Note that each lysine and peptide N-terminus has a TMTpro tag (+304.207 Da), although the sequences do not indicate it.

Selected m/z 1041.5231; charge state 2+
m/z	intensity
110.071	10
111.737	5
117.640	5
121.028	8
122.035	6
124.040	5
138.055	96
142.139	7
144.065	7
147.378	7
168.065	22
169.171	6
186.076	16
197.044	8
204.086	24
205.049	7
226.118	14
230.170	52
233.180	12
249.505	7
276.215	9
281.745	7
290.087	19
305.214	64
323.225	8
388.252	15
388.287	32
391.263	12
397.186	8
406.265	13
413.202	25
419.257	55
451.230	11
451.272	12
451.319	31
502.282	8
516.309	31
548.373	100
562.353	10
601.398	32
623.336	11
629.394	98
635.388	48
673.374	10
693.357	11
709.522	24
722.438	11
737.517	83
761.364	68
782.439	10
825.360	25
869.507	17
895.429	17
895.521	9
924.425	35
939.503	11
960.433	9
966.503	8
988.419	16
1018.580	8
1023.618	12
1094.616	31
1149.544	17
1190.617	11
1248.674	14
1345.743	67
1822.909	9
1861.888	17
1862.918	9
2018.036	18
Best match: M(+15.99)EEDYPQFSSPK
Conf.: 90%
Calculated monoisotopic mass: 2081.0273 Da; Error: +2.1 ppm; Taxon: Mus musculus; Observed mass: 2081.032 Da; Residues whose order the peaks leave open: M1-D4, P6-Q7
Explained peaks: cleaved tag at 305.21 | y1 at 451.32 | y2 at 548.37 | y4 at 722.44 | b4-CH4SO at 761.36 | b4 at 825.36 | y5 at 869.51 | b5-CH4SO at 924.43 | a5 at 960.43 | b5 at 988.42 | y7 at 1094.62 | b7-CH4SO at 1149.54

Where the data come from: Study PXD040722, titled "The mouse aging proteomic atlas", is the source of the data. Sample origin: Mus musculus. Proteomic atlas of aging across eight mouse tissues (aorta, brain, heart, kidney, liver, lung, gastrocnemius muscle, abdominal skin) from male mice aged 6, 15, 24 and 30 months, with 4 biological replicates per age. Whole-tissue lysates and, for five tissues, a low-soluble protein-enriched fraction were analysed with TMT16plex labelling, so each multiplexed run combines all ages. Experimental condition: strain: C57BL/6J; genotype: wild type; mixed in run: ages 6, 15, 24 and 30 months. Protease used: trypsin. The instrument was Orbitrap Fusion Lumos.